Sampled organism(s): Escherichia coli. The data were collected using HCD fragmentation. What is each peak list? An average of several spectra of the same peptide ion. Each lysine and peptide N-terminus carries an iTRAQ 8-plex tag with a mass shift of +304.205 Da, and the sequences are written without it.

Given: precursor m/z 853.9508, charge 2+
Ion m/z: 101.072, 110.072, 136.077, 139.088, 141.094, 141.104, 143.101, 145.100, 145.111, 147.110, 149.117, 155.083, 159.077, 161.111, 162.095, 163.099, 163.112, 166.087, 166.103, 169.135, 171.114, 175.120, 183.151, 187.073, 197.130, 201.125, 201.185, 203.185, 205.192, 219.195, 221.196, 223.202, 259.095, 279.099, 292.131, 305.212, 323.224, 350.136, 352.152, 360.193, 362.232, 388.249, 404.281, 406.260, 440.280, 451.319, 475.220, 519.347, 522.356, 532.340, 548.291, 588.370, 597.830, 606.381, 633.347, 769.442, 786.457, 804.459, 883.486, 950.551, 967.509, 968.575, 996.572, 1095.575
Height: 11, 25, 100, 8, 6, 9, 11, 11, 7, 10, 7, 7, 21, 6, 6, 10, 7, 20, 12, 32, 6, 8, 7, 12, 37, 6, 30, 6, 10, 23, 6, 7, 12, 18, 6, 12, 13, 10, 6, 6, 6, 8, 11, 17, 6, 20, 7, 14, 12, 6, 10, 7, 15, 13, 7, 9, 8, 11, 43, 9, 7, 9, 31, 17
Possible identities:
- TISYNLPVYN(deam)AF: 99%
Modifications: deamidation on N10; Formula: C74[13C]7H119N16[15N]O23; Theoretical neutral mass: 1705.8870 Da; Intensity explained: 35%; Taxon: Escherichia coli
Annotation:
m/z 136.077: Imm-Y
m/z 883.486: b5
m/z 996.572: b6
m/z 166.087: y1
m/z 406.260: b1
m/z 519.347: b2
m/z 606.381: b3
m/z 305.212: intact tag
m/z 350.136: YN(deam)A internal
m/z 968.575: a6
m/z 769.442: b4
m/z 475.220: PVYN(deam) internal
m/z 588.370: b3-H2O
m/z 360.193: PVY internal
m/z 352.152: y3